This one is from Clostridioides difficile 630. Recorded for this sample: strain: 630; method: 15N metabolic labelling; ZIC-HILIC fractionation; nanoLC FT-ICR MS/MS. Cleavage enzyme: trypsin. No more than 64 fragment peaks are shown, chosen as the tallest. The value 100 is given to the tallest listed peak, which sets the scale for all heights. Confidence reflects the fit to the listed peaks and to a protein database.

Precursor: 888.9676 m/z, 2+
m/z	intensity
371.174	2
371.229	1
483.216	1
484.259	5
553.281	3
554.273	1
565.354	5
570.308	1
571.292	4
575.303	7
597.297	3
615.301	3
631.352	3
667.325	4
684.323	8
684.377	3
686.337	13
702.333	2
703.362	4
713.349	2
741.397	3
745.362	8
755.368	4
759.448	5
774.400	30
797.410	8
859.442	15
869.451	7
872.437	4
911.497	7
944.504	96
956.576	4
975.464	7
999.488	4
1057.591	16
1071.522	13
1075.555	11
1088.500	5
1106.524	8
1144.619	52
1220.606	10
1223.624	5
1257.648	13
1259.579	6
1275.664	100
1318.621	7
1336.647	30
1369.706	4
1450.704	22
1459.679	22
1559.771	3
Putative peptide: SIMGIMSLGLAQGEELK [highly likely]
Modified residues: none
Calculated mass: 1775.9161 Da
Cleavages seen: 7 of 16
Neutral mass: 1775.921 Da
Stretches of unproven order: S1-I5, G9-L10, G13-K17
Assigned peaks: 371.174 is b4-H2O+, 371.229 is y3-H2O+, 484.259 is b5-H2O+, 575.303 is y5+, 615.301 is b6-H2O+, 686.337 is y6-NH3+, 702.333 is b7-H2O+, 703.362 is y6+, 774.400 is y7+, 872.437 is b9-H2O+, 944.504 is y9+, 1057.591 is y10+, 1144.619 is y11+, 1257.648 is y12-H2O+, 1275.664 is y12+, 1559.771 is y15-NH3+